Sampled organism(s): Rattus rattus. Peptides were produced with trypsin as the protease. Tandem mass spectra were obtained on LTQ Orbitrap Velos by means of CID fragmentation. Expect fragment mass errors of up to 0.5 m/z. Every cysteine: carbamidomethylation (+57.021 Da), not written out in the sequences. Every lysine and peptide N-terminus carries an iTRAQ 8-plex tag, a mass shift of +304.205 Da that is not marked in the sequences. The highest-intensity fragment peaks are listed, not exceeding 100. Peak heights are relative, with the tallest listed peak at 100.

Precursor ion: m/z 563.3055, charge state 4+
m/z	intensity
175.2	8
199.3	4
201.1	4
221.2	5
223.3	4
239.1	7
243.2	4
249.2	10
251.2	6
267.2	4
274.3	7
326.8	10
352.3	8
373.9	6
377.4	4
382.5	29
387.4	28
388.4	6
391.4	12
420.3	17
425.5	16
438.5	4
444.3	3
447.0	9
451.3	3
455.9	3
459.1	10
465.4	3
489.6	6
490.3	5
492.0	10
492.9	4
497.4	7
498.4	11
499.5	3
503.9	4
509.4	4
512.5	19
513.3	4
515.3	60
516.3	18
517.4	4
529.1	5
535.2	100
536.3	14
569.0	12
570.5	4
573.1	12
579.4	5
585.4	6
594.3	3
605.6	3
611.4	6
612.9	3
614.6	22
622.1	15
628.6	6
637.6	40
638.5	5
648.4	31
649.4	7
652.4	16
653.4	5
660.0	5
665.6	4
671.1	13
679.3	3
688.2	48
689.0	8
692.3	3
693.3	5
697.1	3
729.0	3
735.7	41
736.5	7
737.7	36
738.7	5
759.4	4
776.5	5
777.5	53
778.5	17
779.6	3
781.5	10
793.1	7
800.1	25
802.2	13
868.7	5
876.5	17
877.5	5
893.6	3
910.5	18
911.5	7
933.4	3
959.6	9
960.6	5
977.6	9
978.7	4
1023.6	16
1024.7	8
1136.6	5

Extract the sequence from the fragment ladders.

The precursor's neutral mass is 2249.193 Da, given m/z 563.3055 and charge 4+.

Starting from water plus a proton (19.018), the y series reads from the C-terminus:
y1 175.2: +156.2 = R
y2 274.3: +99.1 = V
y3 387.4: +113.1 = L/I
y4 515.3: +127.9 = Q
y5 652.4: +137.1 = H
y6 781.5: +129.1 = E
y7 910.5: +129.0 = E
y8 1023.6: +113.1 = L/I
y9 1136.6: +113.0 = L/I
Gap between the last y ion and the whole peptide (MH+): 1113.6 = an unread stretch

b-ion ladder, read starting at the N-terminus, from a single proton (1.007):
b1 420.3: +419.3 = D with the terminal +304.21
b3 648.4: +228.1 = possibly D + L/I, or E + V, or M + P, or N + N
b4 777.5: +129.1 = E
b5 876.5: +99.0 = V
b6 977.6: +101.1 = T

Between the cleavages of b 977.6 and y 1136.6, by the precursor mass: 137.0 = H

These singly charged ions give only part of the sequence: D[228.1 Da]EVTHLLEEHQLVR. I and L are not distinguished.

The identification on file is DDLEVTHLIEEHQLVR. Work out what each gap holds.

The gap of 228.1 is DL, calculated 228.111.
The whole peptide comes to 2249.196 Da, against 2249.193 measured.

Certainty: almost certain
Peak labels:
175.2	y1
274.3	y2
326.8	y5++
387.4	y3
388.4	y3 iso1
391.4	y6++
420.3	b1
425.5	y10+++
459.1	y11+++
492.0	y12+++
497.4	y4-H2O
498.4	y4-NH3
499.5	y4-NH3 iso1
512.5	y8++
515.3	y4
516.3	y4 iso1
535.2	y13+++ or b2
569.0	y9++
573.1	y14+++
614.6	b8++
622.1	b13+++
637.6	y10++
648.4	b3
649.4	b3 iso1
652.4	y5
653.4	y5 iso1
671.1	b9++
688.2	y11++
735.7	b10++
737.7	y12++
777.5	b4
778.5	b4 iso1
781.5	y6
800.1	b11++
802.2	y13++
876.5	b5
877.5	b5 iso1
910.5	y7
911.5	y7 iso1
959.6	b6-H2O
960.6	b6-H2O iso1
977.6	b6
978.7	b6 iso1
1023.6	y8
1024.7	y8 iso1
1136.6	y9